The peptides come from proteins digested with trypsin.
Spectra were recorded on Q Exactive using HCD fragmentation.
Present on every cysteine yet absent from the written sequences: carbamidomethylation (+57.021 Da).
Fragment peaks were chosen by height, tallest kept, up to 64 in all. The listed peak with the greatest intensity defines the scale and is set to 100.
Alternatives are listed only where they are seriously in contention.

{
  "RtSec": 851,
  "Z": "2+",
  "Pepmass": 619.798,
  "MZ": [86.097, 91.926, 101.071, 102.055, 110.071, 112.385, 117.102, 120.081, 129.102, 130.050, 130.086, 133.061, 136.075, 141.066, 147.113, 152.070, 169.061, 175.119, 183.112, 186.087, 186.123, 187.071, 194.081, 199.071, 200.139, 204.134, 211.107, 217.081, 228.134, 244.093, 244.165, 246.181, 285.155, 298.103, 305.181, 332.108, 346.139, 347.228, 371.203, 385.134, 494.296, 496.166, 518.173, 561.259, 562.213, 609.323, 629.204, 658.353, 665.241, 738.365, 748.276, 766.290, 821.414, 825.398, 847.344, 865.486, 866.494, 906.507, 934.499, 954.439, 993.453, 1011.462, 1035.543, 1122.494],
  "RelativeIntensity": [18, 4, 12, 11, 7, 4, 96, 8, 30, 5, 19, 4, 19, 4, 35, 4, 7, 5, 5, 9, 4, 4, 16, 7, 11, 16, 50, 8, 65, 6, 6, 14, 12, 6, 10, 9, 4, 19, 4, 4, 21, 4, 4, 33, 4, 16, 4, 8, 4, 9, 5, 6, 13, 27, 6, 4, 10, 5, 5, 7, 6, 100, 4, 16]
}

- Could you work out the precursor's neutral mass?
  1237.581 Da, from (m/z − 1.00728) × 2.

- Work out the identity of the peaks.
  y9 (1011.462), b2 (228.134), b2-NH3 (211.107), y1 (147.113), y10-H2O²⁺ (561.259), y1-H2O (129.102), y7 (825.398), y4 (494.296), y3 (347.228), y1-NH3 (130.086), y10-NH3 (1122.494), y5 (609.323), y2 (246.181), Imm-Q (101.071), b3 (285.155), a2 (200.139), Imm-E (102.055), y6 (738.365), internal SED (332.108), internal QG (186.087), Imm-F (120.081), internal ES (217.081), y8 (954.439), internal GE-H2O (169.061), internal ES-H2O (199.071), y9-H2O (993.453), internal GE (187.071)

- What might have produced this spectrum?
  VQGESEDFTVK
Reliability: 99%
Also possible: none close
Another precursor seems to contribute: RVDTSVYLTGK/2 at m/z 619.84, with y2 (204.134), y3 (305.181), b3 (371.203), b6 (658.353), b7 (821.414), b8 (934.499), b9 (1035.543)